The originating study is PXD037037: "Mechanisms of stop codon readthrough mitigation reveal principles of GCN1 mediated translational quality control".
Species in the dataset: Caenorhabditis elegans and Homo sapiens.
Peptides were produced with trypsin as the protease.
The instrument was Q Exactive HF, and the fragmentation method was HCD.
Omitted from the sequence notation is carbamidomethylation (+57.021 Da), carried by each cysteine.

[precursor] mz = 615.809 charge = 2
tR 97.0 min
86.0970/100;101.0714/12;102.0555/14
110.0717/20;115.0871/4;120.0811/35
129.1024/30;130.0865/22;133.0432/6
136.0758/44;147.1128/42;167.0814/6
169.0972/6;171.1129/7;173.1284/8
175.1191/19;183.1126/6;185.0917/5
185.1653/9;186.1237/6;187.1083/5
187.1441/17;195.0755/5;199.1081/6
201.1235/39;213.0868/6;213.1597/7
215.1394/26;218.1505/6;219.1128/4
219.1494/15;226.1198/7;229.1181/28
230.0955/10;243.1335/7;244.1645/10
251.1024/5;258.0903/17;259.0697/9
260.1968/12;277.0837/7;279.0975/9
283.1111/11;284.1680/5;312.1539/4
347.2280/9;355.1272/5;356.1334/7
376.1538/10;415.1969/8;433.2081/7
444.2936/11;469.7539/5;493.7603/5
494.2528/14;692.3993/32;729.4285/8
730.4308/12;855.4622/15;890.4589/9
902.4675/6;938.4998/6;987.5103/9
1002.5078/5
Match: VEM(ox)YPTFSIK (prob. 0.99)
PTMs: oxidation on M3 | Elemental formula: C57H87N11O17S | Calculated monoisotopic mass: 1229.6002 Da | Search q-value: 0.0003 | Source protein: Acetylcholine receptor-like protein cup-4 (cup-4, P34271) | Location: 166-175 | Residues whose order the peaks leave open: V1-E2, P5-F7
Peak assignments:
m/z 86.0970: imm(L/I)
m/z 136.0758: imm(Y)
m/z 147.1128: y1
m/z 201.1235: a2
m/z 120.0811: imm(F)
m/z 692.3993: y6
m/z 129.1024: y1-H2O
m/z 229.1181: b2
m/z 130.0865: y1-NH3
m/z 855.4622: y7
m/z 102.0555: imm(E)
m/z 260.1968: y2
m/z 376.1538: b3
m/z 347.2280: y3
m/z 433.2081: int PTFS
m/z 277.0837: int EM(ox)
m/z 171.1129: int PT-CO
m/z 938.4998: y8-CH4SO
m/z 199.1081: int PT
m/z 312.1539: b3-CH4SO